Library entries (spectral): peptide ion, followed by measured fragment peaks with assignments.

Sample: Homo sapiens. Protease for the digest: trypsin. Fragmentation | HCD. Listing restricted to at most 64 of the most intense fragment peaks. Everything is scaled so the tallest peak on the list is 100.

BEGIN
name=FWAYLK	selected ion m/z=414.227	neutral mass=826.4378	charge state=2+
mass/charge,int,label
120.081,65,imm. F
129.103,5,y1-H2O
130.066,2,
130.087,5,y1-NH3
132.081,3,
147.113,10,y1
159.092,4,imm. W
175.087,38,
187.087,8,
207.114,1,int AY-CO
235.109,9,int AY
242.188,1,y2-H2O
258.125,1,int WA
260.198,13,y2
284.010,1,
289.135,1,
306.161,34,a2
306.195,1,
332.179,3,y5-NH3++
334.156,25,b2
405.193,3,b3
421.190,5,int WAY
423.262,9,y3
494.299,100,y4
506.277,1,
534.271,1,int WAYL
680.378,54,y5
END
Estimated confidence: confident